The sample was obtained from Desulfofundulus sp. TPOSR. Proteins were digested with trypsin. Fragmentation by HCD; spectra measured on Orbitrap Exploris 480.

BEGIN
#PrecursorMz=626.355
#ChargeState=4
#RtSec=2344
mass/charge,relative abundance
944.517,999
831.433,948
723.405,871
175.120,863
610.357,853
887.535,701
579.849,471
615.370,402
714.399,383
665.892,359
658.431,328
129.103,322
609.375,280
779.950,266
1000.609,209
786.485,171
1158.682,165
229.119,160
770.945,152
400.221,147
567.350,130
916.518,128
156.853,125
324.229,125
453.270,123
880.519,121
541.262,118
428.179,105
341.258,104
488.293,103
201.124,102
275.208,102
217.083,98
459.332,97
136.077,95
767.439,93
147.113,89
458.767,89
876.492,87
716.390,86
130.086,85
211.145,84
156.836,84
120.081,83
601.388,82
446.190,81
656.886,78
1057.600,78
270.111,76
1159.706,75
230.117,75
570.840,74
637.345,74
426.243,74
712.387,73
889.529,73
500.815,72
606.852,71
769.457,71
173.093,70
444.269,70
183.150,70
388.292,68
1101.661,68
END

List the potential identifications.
{"KVIM(ox)IDDIIDTAGTITQGAAALKK": "confident, 99%"}

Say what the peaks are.
129.10 = y1-H2O, 130.09 = y1-NH3, 147.11 = y1, 173.09 = int TA, 201.12 = int ID-CO, 211.15 = b2-NH3, 217.08 = int DT, 229.12 = int ID, 275.21 = y2, 324.23 = b3-NH3, 341.26 = b3, 388.29 = y3, 400.22 = int ITQG, 444.27 = y9 2+, 459.33 = y4, 488.29 = b4, 500.82 = y10 2+, 570.84 = y12-H2O 2+, 579.85 = y12 2+, 606.85 = y13-NH3 2+, 610.36 = p-CH4SO 4+, 615.37 = y13 2+, 637.35 = b11 2+, 656.89 = y14-H2O 2+, 658.43 = y7, 665.89 = y14 2+, 714.40 = y15-H2O 2+, 723.41 = y15 2+, 769.46 = y8-NH3, 770.95 = y16-H2O 2+, 779.95 = y16 2+, 786.49 = y8, 831.43 = b7, 880.52 = b8-CH4SO, 887.54 = y9, 916.52 = a8, 944.52 = b8, 1000.61 = y10, 1057.60 = b9, 1101.66 = y11, 1158.68 = y12

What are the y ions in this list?
y1, y2, y3, y4, y7, y8, y9, y10, y11, y12, y13, y14, y15 and y16.

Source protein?
Ribose-phosphate pyrophosphokinase (prs, A0A1M6CUL5, Desulfofundulus thermosubterraneus), residues 237 to 260.

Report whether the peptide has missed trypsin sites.
The number of missed sites is 2: after K1 and K23.

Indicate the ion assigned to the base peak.
The peak at m/z 944.517 comes from b8, that is, the first 8 residues (KVIMIDDI), charge 1+.